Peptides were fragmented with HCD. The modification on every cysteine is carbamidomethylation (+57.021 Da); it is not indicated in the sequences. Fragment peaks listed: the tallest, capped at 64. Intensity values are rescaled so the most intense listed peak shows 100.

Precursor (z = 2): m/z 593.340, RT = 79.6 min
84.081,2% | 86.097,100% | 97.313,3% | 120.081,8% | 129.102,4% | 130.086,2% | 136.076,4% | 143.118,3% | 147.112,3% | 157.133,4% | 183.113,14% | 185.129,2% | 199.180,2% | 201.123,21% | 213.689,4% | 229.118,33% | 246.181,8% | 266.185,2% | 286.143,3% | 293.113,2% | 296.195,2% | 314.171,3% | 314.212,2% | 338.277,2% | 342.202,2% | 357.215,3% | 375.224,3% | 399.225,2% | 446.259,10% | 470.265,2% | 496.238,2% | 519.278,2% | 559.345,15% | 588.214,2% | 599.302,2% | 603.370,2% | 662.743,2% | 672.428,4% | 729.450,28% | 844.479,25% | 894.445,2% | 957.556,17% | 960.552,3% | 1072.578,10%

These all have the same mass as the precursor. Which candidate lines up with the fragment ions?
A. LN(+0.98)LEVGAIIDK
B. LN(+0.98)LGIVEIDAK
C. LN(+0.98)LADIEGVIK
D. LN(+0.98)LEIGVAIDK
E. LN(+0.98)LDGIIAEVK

E, that is, LN(+0.98)LDGIIAEVK. How many b and y ions match? 8 for A, 8 for B, 6 for C, 8 for D and 12 for E.

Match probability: 0.99
Fragment annotation: immonium L/I at 86.097; b(2) at 229.118; y(7) at 729.450; y(8) at 844.479; a(2) at 201.123; y(9) at 957.556; y(5) at 559.345; y(10) at 1072.578; y(4) at 446.259; y(2) at 246.181; internal IA-CO at 157.133; y(6) at 672.428; y(1)-H2O at 129.102; internal IAE at 314.171; y(1) at 147.112; y(3)-H2O at 357.215; y(3) at 375.224; b(5)-H2O at 496.238; internal LDGI at 399.225; immonium K-NH3 at 84.081; y(1)-NH3 at 130.086; internal IA at 185.129; b(3) at 342.202